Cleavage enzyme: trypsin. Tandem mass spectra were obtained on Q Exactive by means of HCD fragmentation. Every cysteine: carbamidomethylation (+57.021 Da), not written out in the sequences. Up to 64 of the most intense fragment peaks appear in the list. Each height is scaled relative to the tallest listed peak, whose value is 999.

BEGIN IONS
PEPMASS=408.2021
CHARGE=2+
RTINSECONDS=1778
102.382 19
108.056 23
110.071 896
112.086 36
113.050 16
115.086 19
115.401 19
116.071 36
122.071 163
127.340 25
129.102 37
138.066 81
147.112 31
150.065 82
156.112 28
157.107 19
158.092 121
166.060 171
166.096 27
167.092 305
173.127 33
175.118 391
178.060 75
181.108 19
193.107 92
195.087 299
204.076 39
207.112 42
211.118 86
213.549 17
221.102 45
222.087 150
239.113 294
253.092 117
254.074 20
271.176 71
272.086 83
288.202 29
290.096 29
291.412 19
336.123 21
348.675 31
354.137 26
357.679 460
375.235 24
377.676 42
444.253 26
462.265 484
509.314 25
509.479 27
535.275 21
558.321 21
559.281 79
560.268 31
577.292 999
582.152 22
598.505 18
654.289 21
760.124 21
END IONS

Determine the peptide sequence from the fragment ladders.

With a charge of 2+, the precursor at m/z 408.2021 amounts to 814.390 Da as a neutral molecule.

y-ion ladder, read starting at the C-terminus, from H2O plus a proton (19.018):
y1 175.118: +156.100 = R
y2 288.202: +113.084 = L/I
y3 375.235: +87.033 = S
y4 462.265: +87.030 = S
y5 577.292: +115.027 = D
Subtract the last y ion from the whole peptide (MH+): 238.10 = perhaps H + T (order unknown)

The b series is read from the N-terminus and starts from a proton (1.007):
b2 239.113: +238.106 = perhaps H + T (order unknown)
b3 354.137: +115.024 = D

Reading, N- to C-terminus: [238.106]DSSLR (unresolved stretches are given as masses). L = Leu or Ile.

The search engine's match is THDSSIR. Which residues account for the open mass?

238.106: TH, 238.107 by calculation
Calculated mass 814.393 Da; observed 814.390 Da.

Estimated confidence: firm
What each peak is: 110.071: H immonium | 112.086: R-NH3 immonium | 157.107: y1-H2O | 158.092: y1-NH3 | 175.118: y1 | 211.118: a2 | 221.102: b2-H2O | 239.113: b2 | 253.092: internal-HD | 271.176: y2-NH3 | 272.086: internal-DSS-H2O | 288.202: y2 | 290.096: internal-DSS | 348.675: y6-H2O 2+ | 354.137: b3 | 357.679: y6 2+ | 375.235: y3 | 444.253: y4-H2O | 462.265: y4 | 559.281: y5-H2O | 560.268: y5-NH3 | 577.292: y5